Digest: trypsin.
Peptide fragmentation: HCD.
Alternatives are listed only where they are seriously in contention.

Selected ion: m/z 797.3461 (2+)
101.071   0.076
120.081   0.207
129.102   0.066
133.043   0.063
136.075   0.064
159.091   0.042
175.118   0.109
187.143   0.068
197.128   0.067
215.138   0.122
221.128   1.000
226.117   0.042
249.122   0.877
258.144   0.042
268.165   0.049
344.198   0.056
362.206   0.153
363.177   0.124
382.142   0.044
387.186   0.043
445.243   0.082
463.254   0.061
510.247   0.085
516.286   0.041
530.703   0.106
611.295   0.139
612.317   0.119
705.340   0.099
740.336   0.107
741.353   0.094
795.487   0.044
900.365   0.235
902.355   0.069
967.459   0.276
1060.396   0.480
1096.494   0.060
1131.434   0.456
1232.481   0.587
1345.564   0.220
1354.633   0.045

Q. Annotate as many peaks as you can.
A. 175.118 [y1 +R]; 363.177 [y3 +GM]; 510.247 [y4 +F]; 611.295 [y5 +T]; 740.336 [y6 +E]; 900.365 [y7 +C(+57.02)]; 1060.396 [y8 +C(+57.02)]; 530.703 [y8++]; 1131.434 [y9 +A]; 1232.481 [y10 +T]; 1345.564 [y11 +L]; 249.122 [b2 +TF]; 362.206 [b3 +L]; 463.254 [b4 +T]; 344.198 [b3-H2O]; 445.243 [b4-H2O]; 221.128 [a2]; 187.143 [int(LT-CO)]; 197.128 [int(LT-H2O)]; 215.138 [int(LT)]; 120.081 [imm. F]; 133.043 [imm. C(cam)]

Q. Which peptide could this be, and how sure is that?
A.
#1 TFLTAC(+57.02)C(+57.02)ETFGMR - 99%

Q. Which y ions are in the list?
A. y1, y3, y4, y5, y6, y7, y8, y9, y10 and y11.

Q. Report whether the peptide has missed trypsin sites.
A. There are none.